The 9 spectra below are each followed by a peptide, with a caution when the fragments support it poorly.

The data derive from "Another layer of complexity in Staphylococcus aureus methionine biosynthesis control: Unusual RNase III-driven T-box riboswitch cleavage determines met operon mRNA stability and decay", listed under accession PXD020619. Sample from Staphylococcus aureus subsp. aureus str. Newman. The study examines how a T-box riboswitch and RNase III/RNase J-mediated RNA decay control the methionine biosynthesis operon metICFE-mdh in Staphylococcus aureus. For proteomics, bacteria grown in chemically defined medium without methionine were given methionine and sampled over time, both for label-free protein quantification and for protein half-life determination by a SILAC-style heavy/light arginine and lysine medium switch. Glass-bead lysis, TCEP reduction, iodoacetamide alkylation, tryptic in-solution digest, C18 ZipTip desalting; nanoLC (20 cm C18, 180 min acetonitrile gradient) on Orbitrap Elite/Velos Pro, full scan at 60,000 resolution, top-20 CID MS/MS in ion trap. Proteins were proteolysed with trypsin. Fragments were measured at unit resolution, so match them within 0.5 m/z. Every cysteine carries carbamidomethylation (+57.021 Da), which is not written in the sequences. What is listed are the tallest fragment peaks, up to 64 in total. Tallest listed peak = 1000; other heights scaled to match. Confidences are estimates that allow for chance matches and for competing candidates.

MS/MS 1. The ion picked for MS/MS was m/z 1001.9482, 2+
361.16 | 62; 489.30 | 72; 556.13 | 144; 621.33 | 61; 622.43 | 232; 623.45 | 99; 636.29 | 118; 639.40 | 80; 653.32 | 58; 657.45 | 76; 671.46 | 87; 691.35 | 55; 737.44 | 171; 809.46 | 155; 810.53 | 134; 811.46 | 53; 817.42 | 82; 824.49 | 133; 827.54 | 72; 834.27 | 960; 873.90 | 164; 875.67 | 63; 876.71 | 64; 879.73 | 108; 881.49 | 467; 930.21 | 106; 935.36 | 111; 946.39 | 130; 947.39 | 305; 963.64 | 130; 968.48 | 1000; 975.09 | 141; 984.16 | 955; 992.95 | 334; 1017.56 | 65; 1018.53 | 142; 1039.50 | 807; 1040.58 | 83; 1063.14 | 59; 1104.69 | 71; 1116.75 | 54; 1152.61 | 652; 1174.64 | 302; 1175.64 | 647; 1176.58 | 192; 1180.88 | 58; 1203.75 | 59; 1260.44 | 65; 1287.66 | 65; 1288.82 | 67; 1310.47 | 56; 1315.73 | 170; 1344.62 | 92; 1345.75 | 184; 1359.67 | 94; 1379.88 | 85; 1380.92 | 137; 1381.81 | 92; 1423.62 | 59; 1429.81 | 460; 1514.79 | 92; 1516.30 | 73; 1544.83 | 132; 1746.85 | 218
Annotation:
y2	361.16
y3	489.30
b5-H2O	556.13
y4	636.29
y5	737.44
y6	824.49
b7-NH3	834.27
y15++	873.90
y7	881.49
b8-H2O	946.39
b8-NH3	947.39
y8	968.48
precursor-H2O++	992.95
b9-H2O	1017.56
b9-NH3	1018.53
y9	1039.50
y9 M+1	1040.58
y10	1152.61
y11	1315.73
y12	1429.81
b14	1514.79
y13	1544.83
y15	1746.85
Peptide call: QQSDDNYLASGSTFQWR
Posterior probability: 0.99
Mods: none
Calculated monoisotopic mass: 2001.8817 Da

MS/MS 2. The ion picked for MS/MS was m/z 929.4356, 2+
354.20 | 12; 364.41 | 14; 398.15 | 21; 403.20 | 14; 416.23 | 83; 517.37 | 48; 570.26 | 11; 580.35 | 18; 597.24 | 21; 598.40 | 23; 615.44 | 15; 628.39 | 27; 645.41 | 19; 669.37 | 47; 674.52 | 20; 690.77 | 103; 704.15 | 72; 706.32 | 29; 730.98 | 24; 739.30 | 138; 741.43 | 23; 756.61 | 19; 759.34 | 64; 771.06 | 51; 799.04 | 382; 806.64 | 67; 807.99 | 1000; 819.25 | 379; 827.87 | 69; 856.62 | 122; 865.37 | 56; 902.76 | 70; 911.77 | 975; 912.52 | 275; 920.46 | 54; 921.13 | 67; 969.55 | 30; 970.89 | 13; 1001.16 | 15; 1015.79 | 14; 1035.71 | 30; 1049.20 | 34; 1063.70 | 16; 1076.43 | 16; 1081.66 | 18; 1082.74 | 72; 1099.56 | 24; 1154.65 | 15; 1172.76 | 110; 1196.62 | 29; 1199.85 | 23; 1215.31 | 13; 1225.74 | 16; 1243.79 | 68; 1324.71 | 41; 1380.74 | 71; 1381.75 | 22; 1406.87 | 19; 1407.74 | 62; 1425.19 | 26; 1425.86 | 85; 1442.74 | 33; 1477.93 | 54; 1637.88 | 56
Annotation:
y4	416.23
y5	517.37
b5-H2O	597.24
b5-NH3	598.40
y6-NH3	628.39
y6	645.41
b6-NH3	669.37
y12++	690.77
y13++	739.30
y7-H2O	741.43
y7	759.34
y14-H2O++	799.04
b7-NH3	806.64
y14++	807.99
b14-H2O++	819.25
b15++ or y15-H2O++	856.62
precursor-H2O++	920.46
b8-NH3	969.55
y9	1035.71
b9-NH3	1082.74
b9	1099.56
y10	1172.76
b10-NH3	1196.62
y11	1243.79
b11-NH3	1324.71
y12	1380.74
y12 M+1	1381.75
b12-NH3	1425.86
b12	1442.74
y13	1477.93
b14-NH3	1637.88
Peptide call: QDHPHAHYINQTPDGK
Posterior probability: 0.99
Mods: none
Calculated monoisotopic mass: 1856.8554 Da

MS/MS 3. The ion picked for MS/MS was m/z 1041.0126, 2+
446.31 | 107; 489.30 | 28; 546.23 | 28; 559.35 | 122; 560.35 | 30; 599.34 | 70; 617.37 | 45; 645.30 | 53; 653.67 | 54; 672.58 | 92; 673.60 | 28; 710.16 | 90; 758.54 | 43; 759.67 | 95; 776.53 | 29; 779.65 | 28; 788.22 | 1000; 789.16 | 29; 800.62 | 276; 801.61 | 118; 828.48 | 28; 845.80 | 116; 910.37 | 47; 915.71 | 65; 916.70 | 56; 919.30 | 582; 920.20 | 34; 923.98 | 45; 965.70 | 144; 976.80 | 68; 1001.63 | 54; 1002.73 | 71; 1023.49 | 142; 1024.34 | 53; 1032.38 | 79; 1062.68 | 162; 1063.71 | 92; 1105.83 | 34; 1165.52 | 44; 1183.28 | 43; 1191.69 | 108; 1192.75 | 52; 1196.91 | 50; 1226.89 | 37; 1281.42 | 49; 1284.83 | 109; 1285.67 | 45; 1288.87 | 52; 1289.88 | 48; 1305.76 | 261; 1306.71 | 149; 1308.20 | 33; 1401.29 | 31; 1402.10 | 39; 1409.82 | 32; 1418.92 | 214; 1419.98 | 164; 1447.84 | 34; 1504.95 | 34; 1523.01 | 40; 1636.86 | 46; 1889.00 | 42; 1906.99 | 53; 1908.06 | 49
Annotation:
y4	446.31
b4-H2O	489.30
b5-H2O	546.23
y5	559.35
y5 M+1	560.35
b6-H2O	645.30
y11++	653.67
y6	672.58
y6 M+1	673.60
y12++	710.16
b7-H2O	758.54
y13++	759.67
b7	776.53
y14++	788.22
y7	800.62
y7 M+1	801.61
y15++	845.80
y8	915.71
y16++	919.30
y17++	976.80
b9-H2O	1001.63
y9	1062.68
y9 M+1	1063.71
y10	1191.69
y10 M+1	1192.75
y11	1305.76
y11 M+1	1306.71
b12	1409.82
y12	1418.92
y12 M+1	1419.98
b17-H2O	1889.00
b17	1906.99
b17 M+1	1908.06
Peptide call: EDFDGVLNEFDKIIGVDR
Posterior probability: 0.99
Mods: none
Calculated monoisotopic mass: 2080.0113 Da

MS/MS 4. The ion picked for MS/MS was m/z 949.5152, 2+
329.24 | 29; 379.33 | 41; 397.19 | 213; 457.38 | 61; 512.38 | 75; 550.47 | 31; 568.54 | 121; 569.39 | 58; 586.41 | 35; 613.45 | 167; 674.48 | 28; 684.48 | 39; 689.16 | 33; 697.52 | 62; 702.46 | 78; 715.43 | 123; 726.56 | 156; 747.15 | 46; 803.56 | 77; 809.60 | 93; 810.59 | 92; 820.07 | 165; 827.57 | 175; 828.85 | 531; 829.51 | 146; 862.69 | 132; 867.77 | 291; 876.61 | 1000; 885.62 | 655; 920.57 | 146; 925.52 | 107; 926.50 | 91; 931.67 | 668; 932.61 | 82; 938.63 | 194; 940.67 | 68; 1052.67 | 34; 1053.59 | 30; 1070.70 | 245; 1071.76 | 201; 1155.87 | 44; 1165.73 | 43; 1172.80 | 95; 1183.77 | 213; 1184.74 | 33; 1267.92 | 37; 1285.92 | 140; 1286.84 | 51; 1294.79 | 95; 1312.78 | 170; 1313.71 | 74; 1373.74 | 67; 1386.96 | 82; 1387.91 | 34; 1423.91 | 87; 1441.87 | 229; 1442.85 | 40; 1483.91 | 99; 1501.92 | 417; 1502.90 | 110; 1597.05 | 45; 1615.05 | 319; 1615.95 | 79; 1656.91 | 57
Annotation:
b3	329.24
y3-H2O	379.33
b4	457.38
y4	512.38
b5-H2O	568.54
b5	586.41
y5	613.45
b6-H2O	697.52
b6	715.43
y6	726.56
y7-H2O	809.60
y14-H2O++	820.07
y7	827.57
y14++ or b7	828.85
b15++ or y15-H2O++	876.61
y15++	885.62
y8-NH3	938.63
precursor-H2O++	940.67
y9-H2O	1052.67
y9	1070.70
b10-NH3	1155.87
y10-H2O	1165.73
b10	1172.80
y10	1183.77
y10 M+1	1184.74
b11-H2O	1267.92
b11	1285.92
b11 M+1	1286.84
y11-H2O	1294.79
y11	1312.78
y11 M+1	1313.71
b12	1386.96
b12 M+1	1387.91
y12-H2O	1423.91
y12	1441.87
y12 M+1	1442.85
b13-H2O	1483.91
b13	1501.92
b13 M+1	1502.90
b14-H2O	1597.05
b14	1615.05
b14 M+1	1615.95
y14	1656.91
Peptide call: KISKEELDQTLTDLHK
Posterior probability: 0.99
Mods: none
Calculated monoisotopic mass: 1897.0157 Da

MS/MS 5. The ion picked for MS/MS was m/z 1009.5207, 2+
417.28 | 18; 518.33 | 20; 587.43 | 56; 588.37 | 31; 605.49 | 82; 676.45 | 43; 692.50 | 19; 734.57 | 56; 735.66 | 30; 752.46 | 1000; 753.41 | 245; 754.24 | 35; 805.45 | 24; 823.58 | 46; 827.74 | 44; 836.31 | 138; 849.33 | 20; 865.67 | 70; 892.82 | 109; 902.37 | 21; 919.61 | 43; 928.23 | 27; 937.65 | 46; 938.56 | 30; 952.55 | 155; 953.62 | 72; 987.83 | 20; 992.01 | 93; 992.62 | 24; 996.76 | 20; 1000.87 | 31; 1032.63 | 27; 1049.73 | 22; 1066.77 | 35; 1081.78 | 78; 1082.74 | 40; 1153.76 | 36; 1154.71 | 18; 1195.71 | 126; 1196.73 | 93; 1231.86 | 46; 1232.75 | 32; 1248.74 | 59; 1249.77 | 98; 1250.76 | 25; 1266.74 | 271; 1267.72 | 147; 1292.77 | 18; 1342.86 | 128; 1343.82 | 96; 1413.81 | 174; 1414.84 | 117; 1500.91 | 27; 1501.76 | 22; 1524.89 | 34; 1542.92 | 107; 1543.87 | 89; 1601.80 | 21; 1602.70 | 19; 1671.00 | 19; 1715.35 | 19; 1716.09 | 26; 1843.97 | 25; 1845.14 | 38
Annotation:
y3	417.28
y4	518.33
b5-H2O	587.43
b5	605.49
b6	676.45
y6-H2O	734.57
y6-H2O M+1	735.66
y6	752.46
y6 M+1	753.41
b7-H2O	805.45
b7	823.58
y14++	836.31
y7	865.67
y15++	892.82
b8-H2O	919.61
y16++	928.23
b8	937.65
b8 M+1	938.56
y8	952.55
y8 M+1	953.62
precursor-H2O++	1000.87
b9-NH3	1049.73
b9	1066.77
y9	1081.78
y9 M+1	1082.74
b10	1153.76
b10 M+1	1154.71
y10	1195.71
y10 M+1	1196.73
b11-H2O	1248.74
b11-NH3	1249.77
b11-NH3 M+1	1250.76
b11	1266.74
b11 M+1	1267.72
y11	1342.86
y11 M+1	1343.82
y12	1413.81
y12 M+1	1414.84
b13	1500.91
b13 M+1	1501.76
y13-H2O	1524.89
y13	1542.92
y13 M+1	1543.87
b14	1601.80
b14 M+1	1602.70
y14	1671.00
b16	1843.97
Peptide call: YALKEAFNESIPHTIER
Posterior probability: 0.50
Alternative assignments: YALKEAFNESIPHTLER 0.50
I/L variants: identical fragment masses.

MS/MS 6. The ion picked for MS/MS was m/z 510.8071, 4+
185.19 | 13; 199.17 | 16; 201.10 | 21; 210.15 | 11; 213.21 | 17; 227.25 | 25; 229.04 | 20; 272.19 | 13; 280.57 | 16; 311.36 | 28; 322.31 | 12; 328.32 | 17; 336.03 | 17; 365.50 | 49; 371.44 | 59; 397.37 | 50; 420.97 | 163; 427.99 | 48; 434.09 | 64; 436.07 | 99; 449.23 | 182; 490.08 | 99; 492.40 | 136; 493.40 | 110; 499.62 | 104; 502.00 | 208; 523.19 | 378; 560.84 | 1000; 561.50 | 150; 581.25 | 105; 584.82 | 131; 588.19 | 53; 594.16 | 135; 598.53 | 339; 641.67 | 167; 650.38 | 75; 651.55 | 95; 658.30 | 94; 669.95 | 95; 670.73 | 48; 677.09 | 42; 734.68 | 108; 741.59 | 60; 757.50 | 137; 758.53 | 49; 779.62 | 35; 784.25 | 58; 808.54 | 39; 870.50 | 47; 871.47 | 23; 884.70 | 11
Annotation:
b7++	371.44
y12+++	434.09
y11-H2O++	584.82
y11++	594.16
y12++	650.38
y13-H2O++	677.09
b7	741.59
Peptide call: KVVTELALDTGTVSPLLKR
Posterior probability: 0.60

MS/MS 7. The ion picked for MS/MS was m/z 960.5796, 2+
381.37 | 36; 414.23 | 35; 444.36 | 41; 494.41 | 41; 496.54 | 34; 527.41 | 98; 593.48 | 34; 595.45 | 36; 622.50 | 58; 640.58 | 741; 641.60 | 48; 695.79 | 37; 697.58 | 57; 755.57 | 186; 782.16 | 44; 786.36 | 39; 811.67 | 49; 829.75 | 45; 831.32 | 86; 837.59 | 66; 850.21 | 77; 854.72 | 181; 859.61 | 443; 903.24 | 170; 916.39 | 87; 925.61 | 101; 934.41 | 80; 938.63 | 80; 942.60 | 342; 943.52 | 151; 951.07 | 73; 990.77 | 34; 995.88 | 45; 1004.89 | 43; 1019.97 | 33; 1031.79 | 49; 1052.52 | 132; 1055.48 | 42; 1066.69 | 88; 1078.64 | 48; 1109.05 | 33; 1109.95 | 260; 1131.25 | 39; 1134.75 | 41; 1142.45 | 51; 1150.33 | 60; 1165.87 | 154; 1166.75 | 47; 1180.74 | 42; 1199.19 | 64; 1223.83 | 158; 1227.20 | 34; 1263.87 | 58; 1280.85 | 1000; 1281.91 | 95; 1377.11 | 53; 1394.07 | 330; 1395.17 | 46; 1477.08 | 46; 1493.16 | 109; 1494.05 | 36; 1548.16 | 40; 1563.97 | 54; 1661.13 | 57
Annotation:
y4	444.36
b5	527.41
y6 or b6	640.58
b7	697.58
y7	755.57
b8	811.67
b17++	831.32
y8-NH3	837.59
y8	854.72
y18++	903.24
y10	1052.52
b11	1066.69
y11	1109.95
b12	1165.87
b12 M+1	1166.75
y12	1223.83
y13	1280.85
y13 M+1	1281.91
y14	1394.07
y14 M+1	1395.17
b15	1477.08
y15	1493.16
y15 M+1	1494.05
b16	1548.16
y16	1563.97
b17	1661.13
Peptide call: DKLAVIGNGVVVDPVALLK
Posterior probability: 0.99
Mods: none
Calculated monoisotopic mass: 1919.1455 Da

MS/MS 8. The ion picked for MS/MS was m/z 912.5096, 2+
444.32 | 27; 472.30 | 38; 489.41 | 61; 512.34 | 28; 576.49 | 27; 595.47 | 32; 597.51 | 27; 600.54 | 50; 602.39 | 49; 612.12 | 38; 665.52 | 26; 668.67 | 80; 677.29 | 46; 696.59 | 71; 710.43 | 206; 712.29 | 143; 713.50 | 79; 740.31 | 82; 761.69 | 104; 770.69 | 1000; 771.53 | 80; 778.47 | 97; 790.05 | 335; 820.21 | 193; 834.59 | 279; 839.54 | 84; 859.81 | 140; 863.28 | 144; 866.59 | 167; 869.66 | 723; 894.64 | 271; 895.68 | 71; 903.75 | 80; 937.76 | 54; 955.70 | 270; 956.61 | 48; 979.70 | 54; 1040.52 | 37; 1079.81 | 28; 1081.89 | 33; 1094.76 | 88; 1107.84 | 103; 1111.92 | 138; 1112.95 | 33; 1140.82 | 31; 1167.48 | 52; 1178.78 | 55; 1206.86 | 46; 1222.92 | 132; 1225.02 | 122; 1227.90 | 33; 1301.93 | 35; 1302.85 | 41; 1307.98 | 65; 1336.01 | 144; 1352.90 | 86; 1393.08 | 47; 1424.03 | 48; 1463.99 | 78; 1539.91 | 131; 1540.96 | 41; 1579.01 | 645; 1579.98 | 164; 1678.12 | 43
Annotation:
a5	444.32
y5	489.41
b6	600.54
y6	602.39
y13++	677.29
b7-NH3	696.59
b16++	790.05
y16++	834.59
b17++	839.54
y17++	863.28
b8	869.66
precursor-H2O++	903.75
y10-H2O	937.76
y10	955.70
y10 M+1	956.61
b11	1094.76
y11	1111.92
y11 M+1	1112.95
y12-H2O	1206.86
b12	1222.92
y12	1225.02
a13	1307.98
b13	1336.01
y13	1352.90
b14	1393.08
y14	1424.03
b15	1463.99
b16	1579.01
b16 M+1	1579.98
b17	1678.12
Peptide call: VGPFAQLRPGAQLGADVK
Posterior probability: 0.99
Mods: none
Calculated monoisotopic mass: 1823.0054 Da

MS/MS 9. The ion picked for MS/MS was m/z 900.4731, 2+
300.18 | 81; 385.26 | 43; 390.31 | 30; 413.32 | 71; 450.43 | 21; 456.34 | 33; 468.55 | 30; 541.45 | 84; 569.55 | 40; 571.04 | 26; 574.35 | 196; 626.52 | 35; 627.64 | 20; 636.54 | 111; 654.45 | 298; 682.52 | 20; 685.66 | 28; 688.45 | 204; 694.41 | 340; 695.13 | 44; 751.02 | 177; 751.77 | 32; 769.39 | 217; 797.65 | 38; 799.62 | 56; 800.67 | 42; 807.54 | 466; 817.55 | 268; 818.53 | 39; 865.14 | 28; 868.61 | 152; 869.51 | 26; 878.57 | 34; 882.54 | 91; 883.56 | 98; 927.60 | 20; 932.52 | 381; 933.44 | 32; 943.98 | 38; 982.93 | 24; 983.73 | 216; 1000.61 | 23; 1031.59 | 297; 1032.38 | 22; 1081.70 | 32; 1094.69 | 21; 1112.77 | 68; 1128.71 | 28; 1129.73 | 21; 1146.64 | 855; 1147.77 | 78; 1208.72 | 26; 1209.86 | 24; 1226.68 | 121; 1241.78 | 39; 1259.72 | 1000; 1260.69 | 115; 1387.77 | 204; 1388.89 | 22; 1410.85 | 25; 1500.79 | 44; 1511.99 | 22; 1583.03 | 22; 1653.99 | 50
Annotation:
b3	300.18
a4	385.26
y4	390.31
b4	413.32
b5	541.45
y6	574.35
a6	626.52
b6-H2O	636.54
b6	654.45
y7	688.45
y13++	694.41
y14++	751.02
b7	769.39
y15++	807.54
y8	817.55
y8 M+1	818.53
y16++	865.14
b8	868.61
b8 M+1	869.51
y9	932.52
y9 M+1	933.44
b9	983.73
y10	1031.59
b10-H2O	1094.69
b10	1112.77
y11-H2O	1128.71
y11-H2O M+1	1129.73
y11	1146.64
y11 M+1	1147.77
b11-H2O	1208.72
b11-H2O M+1	1209.86
b11	1226.68
y12-H2O	1241.78
y12	1259.72
y12 M+1	1260.69
y13	1387.77
y13 M+1	1388.89
b13	1410.85
y14	1500.79
b15	1583.03
b16	1653.99
Peptide call: ADILKLDVDENPSTAAK
Posterior probability: 0.99
Mods: none
Calculated monoisotopic mass: 1798.9313 Da